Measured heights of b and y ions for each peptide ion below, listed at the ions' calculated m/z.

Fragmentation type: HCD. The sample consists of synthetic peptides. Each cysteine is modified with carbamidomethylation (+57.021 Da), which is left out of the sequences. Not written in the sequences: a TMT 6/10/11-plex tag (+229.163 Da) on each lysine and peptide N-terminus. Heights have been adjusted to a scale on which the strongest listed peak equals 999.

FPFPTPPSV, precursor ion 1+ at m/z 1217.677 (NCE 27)
mz 302.1711 | height 10 | annotation y3
mz 377.2386 | height 270 | annotation b1
mz 399.2238 | height 609 | annotation y4
mz 474.2914 | height 50 | annotation b2
mz 500.2715 | height 10 | annotation y5
mz 597.3243 | height 200 | annotation y6
mz 621.3598 | height 569 | annotation b3
mz 718.4125 | height 20 | annotation b4
mz 744.3926 | height 40 | annotation y7
mz 819.4603 | height 999 | annotation b5
mz 841.4454 | height 619 | annotation y8
mz 1100.5978 | height 50 | annotation b8

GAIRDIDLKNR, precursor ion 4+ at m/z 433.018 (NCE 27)
mz 175.1190 | height 144 | annotation y1
mz 314.2106 | height 84 | annotation b4++
mz 323.7135 | height 48 | annotation y3++
mz 358.2288 | height 180 | annotation b2
mz 371.7241 | height 193 | annotation b5++
mz 380.2556 | height 782 | annotation y4++
mz 428.2661 | height 36 | annotation b6++
mz 437.7690 | height 265 | annotation y5++
mz 471.3128 | height 96 | annotation b3
mz 480.9695 | height 265 | annotation b9+++
mz 485.7796 | height 999 | annotation b7++
mz 494.3111 | height 241 | annotation y6++
mz 518.9838 | height 433 | annotation b10+++
mz 542.3217 | height 24 | annotation b8++
mz 551.8245 | height 325 | annotation y7++

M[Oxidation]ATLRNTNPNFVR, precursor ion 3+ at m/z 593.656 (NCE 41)
mz 175.1190 | height 999 | annotation y1
mz 274.1874 | height 109 | annotation y2
mz 316.6794 | height 87 | annotation y5++
mz 377.2056 | height 43 | annotation b1
mz 421.2558 | height 130 | annotation y3
mz 535.2987 | height 109 | annotation y4
mz 549.2904 | height 87 | annotation b3
mz 574.3082 | height 174 | annotation b8++
mz 615.8387 | height 326 | annotation y10++
mz 632.3515 | height 673 | annotation y5
mz 662.3745 | height 43 | annotation b4
mz 666.3625 | height 130 | annotation y11++
mz 679.8560 | height 174 | annotation b10++
mz 701.8811 | height 434 | annotation y12++
mz 746.3944 | height 195 | annotation y6
mz 847.4421 | height 130 | annotation y7
mz 961.4850 | height 217 | annotation y8

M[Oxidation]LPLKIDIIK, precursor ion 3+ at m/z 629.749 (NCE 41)
mz 376.2757 | height 779 | annotation y1
mz 377.2056 | height 260 | annotation b1
mz 489.3598 | height 450 | annotation y2
mz 490.2897 | height 90 | annotation b2
mz 529.3458 | height 70 | annotation b5++
mz 594.4100 | height 180 | annotation y6++
mz 602.4438 | height 849 | annotation y3
mz 643.4014 | height 140 | annotation b7++
mz 650.9520 | height 70 | annotation y7++
mz 699.4785 | height 999 | annotation y8++
mz 717.4708 | height 450 | annotation y4
mz 756.0204 | height 240 | annotation y9++
mz 830.5549 | height 340 | annotation y5
mz 1187.8127 | height 30 | annotation y6
mz 1300.8969 | height 10 | annotation y7
mz 1397.9496 | height 20 | annotation y8
mz 1511.9635 | height 120 | annotation b9